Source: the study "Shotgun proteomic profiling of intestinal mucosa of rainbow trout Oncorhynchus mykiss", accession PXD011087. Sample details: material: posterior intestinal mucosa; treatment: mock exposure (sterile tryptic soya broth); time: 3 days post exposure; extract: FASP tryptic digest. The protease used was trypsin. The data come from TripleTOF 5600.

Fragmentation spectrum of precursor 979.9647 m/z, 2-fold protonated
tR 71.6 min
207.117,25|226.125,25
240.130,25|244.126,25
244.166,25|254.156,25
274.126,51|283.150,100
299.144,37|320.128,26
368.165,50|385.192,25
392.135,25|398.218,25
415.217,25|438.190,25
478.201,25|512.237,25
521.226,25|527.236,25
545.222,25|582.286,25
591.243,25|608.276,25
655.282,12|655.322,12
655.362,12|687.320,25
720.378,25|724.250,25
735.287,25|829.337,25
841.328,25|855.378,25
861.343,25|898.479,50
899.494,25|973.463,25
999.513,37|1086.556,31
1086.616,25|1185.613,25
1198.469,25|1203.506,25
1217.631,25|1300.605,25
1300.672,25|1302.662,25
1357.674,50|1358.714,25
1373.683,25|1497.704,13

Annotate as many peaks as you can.
y(2) = 244.166; y(9) = 898.479; y(10) = 999.513; y(11) = 1086.556; y(12) = 1185.613; y(13) = 1300.672; y(14) = 1357.674; b(3) = 368.165; b(13) = 1300.605; b(8)-18 = 855.378

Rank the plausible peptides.
YFGSFGDVSTPAAIMGNPK (prob. 99%)